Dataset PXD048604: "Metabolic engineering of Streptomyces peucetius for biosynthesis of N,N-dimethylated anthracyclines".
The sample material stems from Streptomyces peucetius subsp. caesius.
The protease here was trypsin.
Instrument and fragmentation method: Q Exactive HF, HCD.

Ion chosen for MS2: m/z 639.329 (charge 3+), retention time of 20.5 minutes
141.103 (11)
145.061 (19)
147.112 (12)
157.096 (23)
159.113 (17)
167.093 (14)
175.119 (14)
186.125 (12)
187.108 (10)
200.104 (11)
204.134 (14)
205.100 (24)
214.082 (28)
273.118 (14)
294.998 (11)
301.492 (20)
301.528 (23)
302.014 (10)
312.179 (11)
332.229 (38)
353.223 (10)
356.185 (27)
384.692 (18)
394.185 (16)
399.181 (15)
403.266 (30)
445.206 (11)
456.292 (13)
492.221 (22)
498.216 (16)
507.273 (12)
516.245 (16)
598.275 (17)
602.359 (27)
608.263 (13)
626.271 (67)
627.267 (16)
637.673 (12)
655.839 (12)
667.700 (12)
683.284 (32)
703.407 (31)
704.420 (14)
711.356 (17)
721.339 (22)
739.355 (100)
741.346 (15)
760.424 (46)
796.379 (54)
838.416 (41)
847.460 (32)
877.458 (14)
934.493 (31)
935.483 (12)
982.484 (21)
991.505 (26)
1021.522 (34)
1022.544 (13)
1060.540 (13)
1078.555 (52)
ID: TMGHAGAIVSGSSGTAQAKK[Carbamidomethyl] - 60%; alternatively TMGHAGAIVSGSSGTAQAK[Carbamidomethyl]K - 15%
Ion assignments under the best match: 145.061: internal SG; 186.125: y1-H2O+; 187.108: y1-NH3+; 200.104: internal AQ; 204.134: y1+; 205.100: a2+; 332.229: y2+; 403.266: y3+; 498.216: b5+; 598.275: b14-H2O++; 602.359: y5+; 608.263: b7-H2O+; 626.271: b7+; 703.407: y6+; 711.356: a8+; 721.339: b8-H2O+; 739.355: b8+; 760.424: y7+; 838.416: b9+; 847.460: y8+; 934.493: y9+; 982.484: b11+; 991.505: y10+; 1060.540: y11-H2O+; 1078.555: y11+